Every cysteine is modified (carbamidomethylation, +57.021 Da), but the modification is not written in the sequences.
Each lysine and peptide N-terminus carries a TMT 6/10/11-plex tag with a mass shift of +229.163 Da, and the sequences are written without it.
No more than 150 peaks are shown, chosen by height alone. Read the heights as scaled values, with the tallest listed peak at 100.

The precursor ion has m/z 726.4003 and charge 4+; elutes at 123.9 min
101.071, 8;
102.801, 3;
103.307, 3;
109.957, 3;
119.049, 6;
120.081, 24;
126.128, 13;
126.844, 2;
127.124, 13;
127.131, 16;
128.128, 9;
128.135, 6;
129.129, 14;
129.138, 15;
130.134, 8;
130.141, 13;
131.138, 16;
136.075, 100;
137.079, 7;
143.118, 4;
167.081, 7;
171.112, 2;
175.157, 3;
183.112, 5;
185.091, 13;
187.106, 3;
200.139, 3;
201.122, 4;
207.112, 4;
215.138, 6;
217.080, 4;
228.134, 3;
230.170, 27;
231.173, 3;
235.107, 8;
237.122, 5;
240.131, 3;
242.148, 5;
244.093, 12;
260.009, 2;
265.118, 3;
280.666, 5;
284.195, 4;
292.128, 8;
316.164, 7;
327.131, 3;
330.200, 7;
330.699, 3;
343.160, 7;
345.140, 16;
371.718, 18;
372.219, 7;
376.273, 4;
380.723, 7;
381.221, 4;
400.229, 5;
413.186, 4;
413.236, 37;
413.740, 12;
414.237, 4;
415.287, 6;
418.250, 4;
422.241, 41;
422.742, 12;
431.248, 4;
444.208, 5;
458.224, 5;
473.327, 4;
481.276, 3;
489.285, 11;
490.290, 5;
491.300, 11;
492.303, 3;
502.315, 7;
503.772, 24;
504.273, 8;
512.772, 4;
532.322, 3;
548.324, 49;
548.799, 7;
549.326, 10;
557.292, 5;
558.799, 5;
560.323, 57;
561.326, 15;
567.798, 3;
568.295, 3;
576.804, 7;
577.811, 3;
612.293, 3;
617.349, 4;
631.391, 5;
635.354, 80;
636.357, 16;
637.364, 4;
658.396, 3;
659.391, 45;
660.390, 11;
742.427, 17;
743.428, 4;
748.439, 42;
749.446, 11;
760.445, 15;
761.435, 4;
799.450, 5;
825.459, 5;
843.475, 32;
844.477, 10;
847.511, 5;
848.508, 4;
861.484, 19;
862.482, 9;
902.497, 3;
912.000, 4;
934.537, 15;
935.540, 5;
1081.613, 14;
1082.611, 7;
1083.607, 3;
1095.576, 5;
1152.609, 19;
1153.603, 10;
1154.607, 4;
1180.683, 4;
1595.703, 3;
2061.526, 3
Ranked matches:
- STAAVTTYAGIITDQVFSVLSGKD, confident
PTMs: only the fixed ones
Share of listed intensity explained: 75%
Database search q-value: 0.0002
Precursor neutral mass: 2901.572 Da
Stretches of unproven order: S1-T2, Y8-A9, I11-Q15, K23-D24
Fragment matches: imm. Y 136.075; y4 635.354; b4 560.323; y3 548.324; b5 659.391; y5 748.439; b7-H2O 843.475; intact tag 230.170; imm. F 120.081; b7 861.484; b10 1152.609; b6-H2O 742.427; reporter ion 131.138; y4 iso1 636.357; internal-TDQ 345.140; reporter ion 127.131; b6 760.445; b4 iso1 561.326; reporter ion 129.138; y7 934.537; reporter ion 129.129; y8 1081.613; reporter ion 127.124; reporter ion 130.141; reporter ion 126.128; internal-DQ 244.093; y5 iso1 749.446; y2 491.300; b5 iso1 660.390; b3 489.285; b7-H2O iso1 844.477; y3 iso1 549.326; b10 iso1 1153.603; reporter ion 128.128; b7 iso1 862.482; reporter ion 130.134; imm. Q 101.071; internal-YA 235.107; internal-YAG 292.128; y8 iso1 1082.611; internal-SGK 502.315; imm. Y iso1 137.079; internal-DQV 343.160; internal-IT 215.138; reporter ion 128.135; internal-GK 415.287; internal-TY-CO 237.122; internal-AAV 242.148; internal-TDQV 444.208; b9 1095.576; b3 iso1 490.290; y6 847.511; internal-VT-H2O 183.112; internal-ITDQ 458.224; y7 iso1 935.540; b2 418.250; internal-TD 217.080; y9 1180.683; y4-H2O 617.349; y4 iso2 637.364; internal-AV-CO 143.118; internal-YA-CO 207.112; internal-VT 201.122; internal-GII 284.195; b6-H2O iso1 743.428; b10 iso2 1154.607; y6 iso1 848.508; internal-QV-CO 200.139; y8 iso2 1083.607; internal-QV 228.134; y2 iso1 492.303; internal-TY 265.118; internal-TDQ-H2O 327.131; intact tag iso1 231.173; internal-SV 187.106; internal-AV 171.112

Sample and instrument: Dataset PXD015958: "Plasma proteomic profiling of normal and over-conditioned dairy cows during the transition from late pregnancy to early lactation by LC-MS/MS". Source organism: Bos taurus. Recorded for this sample: strain: Holstein; material: blood plasma. Protease for the digest: trypsin. The mass spectrometer was Q Exactive Plus.